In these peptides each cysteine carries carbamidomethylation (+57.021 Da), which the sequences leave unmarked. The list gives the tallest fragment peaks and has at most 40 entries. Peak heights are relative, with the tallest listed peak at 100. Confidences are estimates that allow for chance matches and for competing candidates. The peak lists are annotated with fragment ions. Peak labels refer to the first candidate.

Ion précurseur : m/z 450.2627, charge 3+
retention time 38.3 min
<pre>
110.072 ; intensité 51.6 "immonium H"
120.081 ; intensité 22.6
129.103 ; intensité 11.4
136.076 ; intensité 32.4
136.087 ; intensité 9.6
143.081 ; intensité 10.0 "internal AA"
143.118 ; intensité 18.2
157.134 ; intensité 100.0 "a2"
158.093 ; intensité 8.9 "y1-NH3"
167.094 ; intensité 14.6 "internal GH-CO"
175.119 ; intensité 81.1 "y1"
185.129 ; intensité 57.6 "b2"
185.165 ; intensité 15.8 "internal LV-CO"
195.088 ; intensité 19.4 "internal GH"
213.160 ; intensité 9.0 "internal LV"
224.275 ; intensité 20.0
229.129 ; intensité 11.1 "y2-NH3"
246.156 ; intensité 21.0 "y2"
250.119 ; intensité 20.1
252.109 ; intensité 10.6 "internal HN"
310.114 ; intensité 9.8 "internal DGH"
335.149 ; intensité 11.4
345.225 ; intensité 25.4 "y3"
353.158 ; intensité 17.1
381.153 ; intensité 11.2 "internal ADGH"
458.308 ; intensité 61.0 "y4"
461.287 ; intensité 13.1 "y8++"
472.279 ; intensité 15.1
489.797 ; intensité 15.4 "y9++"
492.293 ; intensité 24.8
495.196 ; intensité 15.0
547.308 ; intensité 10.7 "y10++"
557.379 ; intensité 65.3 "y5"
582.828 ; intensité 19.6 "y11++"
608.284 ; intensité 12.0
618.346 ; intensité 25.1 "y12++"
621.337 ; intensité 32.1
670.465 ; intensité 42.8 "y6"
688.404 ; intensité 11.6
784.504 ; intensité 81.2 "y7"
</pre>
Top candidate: LAADGHNLVLVAR, probability 99%
Modified residues: none
Calculated monoisotopic mass: 1347.7623 Da
Mass error: +3.0 ppm
Matched intensity: 74%
Protein match: SDR family oxidoreductase (OGH68_21850, A0ABY6ICB5)
Species: Streptomyces peucetius
Observed mass: 1347.766 Da
Order not fixed by the main ion series: none

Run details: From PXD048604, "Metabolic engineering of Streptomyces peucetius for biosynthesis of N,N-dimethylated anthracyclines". Species of origin: Streptomyces peucetius subsp. caesius. The proteins underwent trypsin digestion. Spectra were acquired by HCD fragmentation; the instrument was Q Exactive HF.